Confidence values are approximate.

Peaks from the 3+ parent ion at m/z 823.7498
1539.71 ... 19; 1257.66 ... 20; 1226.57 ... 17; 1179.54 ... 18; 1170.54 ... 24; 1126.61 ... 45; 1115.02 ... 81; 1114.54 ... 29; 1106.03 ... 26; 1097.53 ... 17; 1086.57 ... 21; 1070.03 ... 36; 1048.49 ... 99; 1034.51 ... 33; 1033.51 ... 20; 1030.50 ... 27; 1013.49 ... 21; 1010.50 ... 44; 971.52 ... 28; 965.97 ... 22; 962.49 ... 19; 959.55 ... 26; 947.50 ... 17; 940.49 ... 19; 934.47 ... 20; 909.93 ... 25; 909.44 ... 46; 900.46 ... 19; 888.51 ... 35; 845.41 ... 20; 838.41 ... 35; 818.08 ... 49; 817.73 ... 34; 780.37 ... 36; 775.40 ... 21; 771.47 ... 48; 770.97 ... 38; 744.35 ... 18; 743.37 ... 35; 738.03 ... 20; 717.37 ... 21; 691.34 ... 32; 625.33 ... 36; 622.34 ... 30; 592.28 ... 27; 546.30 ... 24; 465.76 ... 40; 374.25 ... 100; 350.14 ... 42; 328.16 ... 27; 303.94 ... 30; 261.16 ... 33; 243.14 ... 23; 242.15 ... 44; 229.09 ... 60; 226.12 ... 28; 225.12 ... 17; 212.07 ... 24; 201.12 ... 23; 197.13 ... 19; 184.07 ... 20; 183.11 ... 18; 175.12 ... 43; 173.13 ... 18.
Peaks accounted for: none
Likeliest peptide: no peptide assigned
Observed mass: 2468.228 Da

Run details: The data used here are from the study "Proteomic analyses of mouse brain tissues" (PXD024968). organism=Mus musculus. Enzymatic digestion was performed using trypsin. Peptides were fragmented with HCD and the spectra were recorded on Q Exactive HF.